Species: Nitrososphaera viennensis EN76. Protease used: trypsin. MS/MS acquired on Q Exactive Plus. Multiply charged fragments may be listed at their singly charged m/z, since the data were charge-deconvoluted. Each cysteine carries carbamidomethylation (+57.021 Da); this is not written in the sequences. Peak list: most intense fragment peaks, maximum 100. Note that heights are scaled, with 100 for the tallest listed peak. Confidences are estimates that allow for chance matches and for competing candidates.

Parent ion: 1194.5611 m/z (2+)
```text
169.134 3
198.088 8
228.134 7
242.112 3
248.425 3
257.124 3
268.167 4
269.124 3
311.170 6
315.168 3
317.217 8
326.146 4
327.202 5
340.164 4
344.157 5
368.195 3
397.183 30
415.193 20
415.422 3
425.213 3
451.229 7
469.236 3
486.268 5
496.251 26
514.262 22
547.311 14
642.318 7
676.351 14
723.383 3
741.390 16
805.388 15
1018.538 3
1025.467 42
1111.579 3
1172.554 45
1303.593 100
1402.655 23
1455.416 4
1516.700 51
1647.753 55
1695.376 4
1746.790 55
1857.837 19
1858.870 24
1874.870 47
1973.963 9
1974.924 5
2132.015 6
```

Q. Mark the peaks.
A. 317.217 = y3 +GLK, 547.311 = y5 +TE, 676.351 = y6 +E, 805.388 = y7 +E, 1025.467 = y9 +GY, 1172.554 = y10 +F, 1303.593 = y11 +M, 1402.655 = y12 +V, 1516.700 = y13 +N, 1647.753 = y14 +M, 1746.790 = y15 +V, 1874.870 = y16 +Q, 1973.963 = y17 +V, 2132.015 = y19 +SA, 257.124 = b4, 344.157 = b5 +S, 415.193 = b6 +A, 514.262 = b7 +V, 642.318 = b8 +Q, 741.390 = b9 +V, 1857.837 = y16-17, 326.146 = b5-18, 397.183 = b6-18, 496.251 = b7-18, 723.383 = b9-18, 486.268 = a7, 228.134 = internal VQ, 315.168 = internal GSAV, 327.202 = internal VQV

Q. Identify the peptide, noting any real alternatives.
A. GAAGSAVQVMNVMFGYEETEGLK, probability 0.99

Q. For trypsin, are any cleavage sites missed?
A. Missed sites: 0.

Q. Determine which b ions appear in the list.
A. b4, b5, b6, b7, b8 and b9.